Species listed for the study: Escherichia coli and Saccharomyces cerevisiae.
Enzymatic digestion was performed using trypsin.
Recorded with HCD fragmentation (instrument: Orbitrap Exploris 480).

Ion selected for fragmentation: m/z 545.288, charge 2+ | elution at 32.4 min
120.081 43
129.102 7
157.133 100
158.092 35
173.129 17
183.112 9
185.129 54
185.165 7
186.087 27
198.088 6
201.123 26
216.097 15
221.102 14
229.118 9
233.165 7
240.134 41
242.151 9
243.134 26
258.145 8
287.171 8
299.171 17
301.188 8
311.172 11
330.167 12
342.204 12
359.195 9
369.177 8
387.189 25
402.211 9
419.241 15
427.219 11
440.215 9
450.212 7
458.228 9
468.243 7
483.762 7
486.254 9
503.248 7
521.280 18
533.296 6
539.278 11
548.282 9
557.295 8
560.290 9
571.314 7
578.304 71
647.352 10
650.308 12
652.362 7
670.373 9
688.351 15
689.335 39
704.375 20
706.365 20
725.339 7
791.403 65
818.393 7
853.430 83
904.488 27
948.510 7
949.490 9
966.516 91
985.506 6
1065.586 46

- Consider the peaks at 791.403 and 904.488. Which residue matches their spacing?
  A difference of 113.085 is observed; it matches leucine or isoleucine (L/I), residue mass 113.084.

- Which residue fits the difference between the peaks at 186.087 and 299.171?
  That is a gap of 113.084, so it matches leucine or isoleucine (L/I) (residue mass 113.084).

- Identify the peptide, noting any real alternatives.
  NALSGVEPFR
Match confidence: very high

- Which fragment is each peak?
  791.403 y_7 | 120.081 imm F | 240.134 internal LSG-H2O | 158.092 a_2 | 904.488 y_8 | 186.087 b_2 | 704.375 y_6 | 299.171 b_3 | 419.241 y_3 | 647.352 y_5 | 548.282 y_4 | 402.211 y_3-NH3 | 258.145 internal LSG | 369.177 b_4-NH3